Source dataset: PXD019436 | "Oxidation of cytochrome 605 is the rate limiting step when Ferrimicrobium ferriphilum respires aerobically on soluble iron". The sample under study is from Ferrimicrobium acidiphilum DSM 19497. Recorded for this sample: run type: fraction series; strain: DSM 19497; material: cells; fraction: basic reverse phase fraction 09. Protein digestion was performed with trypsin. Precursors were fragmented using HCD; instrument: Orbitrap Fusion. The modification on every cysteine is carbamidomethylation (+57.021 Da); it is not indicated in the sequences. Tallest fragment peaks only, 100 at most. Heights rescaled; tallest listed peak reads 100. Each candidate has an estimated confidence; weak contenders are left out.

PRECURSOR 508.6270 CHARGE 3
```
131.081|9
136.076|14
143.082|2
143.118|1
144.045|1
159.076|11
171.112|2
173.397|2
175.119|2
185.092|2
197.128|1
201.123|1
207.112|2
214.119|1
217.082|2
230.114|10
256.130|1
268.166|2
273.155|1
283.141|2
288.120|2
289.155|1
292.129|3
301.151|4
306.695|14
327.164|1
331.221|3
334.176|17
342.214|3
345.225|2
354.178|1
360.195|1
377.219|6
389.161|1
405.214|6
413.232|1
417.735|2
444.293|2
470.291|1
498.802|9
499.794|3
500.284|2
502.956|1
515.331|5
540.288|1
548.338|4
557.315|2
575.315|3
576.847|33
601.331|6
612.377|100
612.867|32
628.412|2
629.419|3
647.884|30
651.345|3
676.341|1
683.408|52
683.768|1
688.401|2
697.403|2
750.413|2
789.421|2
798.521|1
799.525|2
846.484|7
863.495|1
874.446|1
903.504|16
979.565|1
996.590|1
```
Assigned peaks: 131.081 (a2) | 159.076 (b2) | 175.119 (y1) | 214.119 (internal AAA) | 230.114 (b3) | 273.155 (a4) | 283.141 (b4-H2O) | 301.151 (b4) | 331.221 (y2) | 354.178 (b5-H2O) | 470.291 (y8++) | 498.802 (y9++) | 502.956 (p-NH3+++) | 540.288 (y4-NH3) | 548.338 (y10++) | 557.315 (y4) | 576.847 (y11++) | 647.884 (y13++) | 683.408 (y14++) | 979.565 (y9-NH3) | 996.590 (y9)
Best hit: SAAAAGVGGVILPERR
ID confidence: 99%
Mods: none; Elemental formula: C65H114N22O20; Calculated mass: 1522.8580 Da; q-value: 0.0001; Source protein: 23S rRNA (Guanosine-2'-O-)-methyltransferase RlmB (rlmB, A0A0D8FVL4); Position in protein: 113-128
Another precursor seems to contribute: LGYAPAVVAR/2 at m/z 508.80, with 171.112 (b2) | 334.176 (b3) | 345.225 (y3) | 405.214 (b4) | 444.293 (y4) | 515.331 (y5) | 846.484 (y8) | 903.504 (y9)